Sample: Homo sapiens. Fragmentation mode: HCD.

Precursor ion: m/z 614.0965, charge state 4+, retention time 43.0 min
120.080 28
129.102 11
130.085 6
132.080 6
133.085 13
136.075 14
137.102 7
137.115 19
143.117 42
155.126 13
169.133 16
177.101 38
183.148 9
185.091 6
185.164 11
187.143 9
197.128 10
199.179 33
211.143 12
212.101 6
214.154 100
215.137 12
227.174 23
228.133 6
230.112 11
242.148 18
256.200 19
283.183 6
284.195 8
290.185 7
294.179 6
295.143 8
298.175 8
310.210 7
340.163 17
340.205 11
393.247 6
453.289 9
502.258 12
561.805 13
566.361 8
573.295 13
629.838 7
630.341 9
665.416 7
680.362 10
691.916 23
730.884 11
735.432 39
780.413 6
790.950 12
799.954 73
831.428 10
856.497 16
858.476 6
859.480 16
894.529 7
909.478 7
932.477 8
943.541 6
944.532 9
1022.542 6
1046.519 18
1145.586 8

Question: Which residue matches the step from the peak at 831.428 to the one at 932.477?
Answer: The gap equals 101.049 and corresponds to threonine (T), which has a residue mass of 101.048.

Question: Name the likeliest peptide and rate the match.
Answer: {"LLEPLVTQVTTLVNTNSKGPSNK": "high"}

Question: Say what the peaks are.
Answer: 129.102 y1-H2O, 130.085 y1-NH3, 199.179 a2, 227.174 b2, 502.258 y5, 573.295 y11++, 629.838 y12++, 630.341 y12++ M+1, 665.416 b6, 680.362 y13++, 730.884 y14++, 780.413 y15++, 831.428 y8, 894.529 b8, 932.477 y9, 1046.519 y10, 1145.586 y11

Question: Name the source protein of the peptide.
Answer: Catenin alpha-1 (CTNNA1, P35221), residues 28 to 50.